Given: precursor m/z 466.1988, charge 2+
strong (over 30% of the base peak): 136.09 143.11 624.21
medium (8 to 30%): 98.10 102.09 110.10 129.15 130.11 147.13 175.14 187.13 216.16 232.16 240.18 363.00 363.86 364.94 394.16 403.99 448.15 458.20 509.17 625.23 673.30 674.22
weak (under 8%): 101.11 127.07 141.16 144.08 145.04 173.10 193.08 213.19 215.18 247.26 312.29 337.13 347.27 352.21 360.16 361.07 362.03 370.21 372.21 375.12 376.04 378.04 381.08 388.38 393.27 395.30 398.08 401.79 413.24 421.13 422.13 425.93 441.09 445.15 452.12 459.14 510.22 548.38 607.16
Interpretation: SGYN(+0.98)GGYGR
How sure: 0.99
Calculated mass: 930.3832 Da | Mass error: -0.1 ppm
Fragment assignments:
y(1)	175.14
y(2)	232.16
y(5)	509.17
y(6)	624.21
y(7)^2	394.16
b(2)	145.04
y(2)-NH3	215.18
b(2)-H2O	127.07
immonium Y	136.09
y(5) isotope	510.22
y(6) isotope	625.23

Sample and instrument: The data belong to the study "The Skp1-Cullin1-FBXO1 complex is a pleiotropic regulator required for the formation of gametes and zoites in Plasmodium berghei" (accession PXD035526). Origin (species): Plasmodium berghei anka. Recorded for this sample: strain: ANKA; extract: anti-HA co-immunoprecipitation. Fragments were measured at unit resolution, so match them within 0.5 m/z.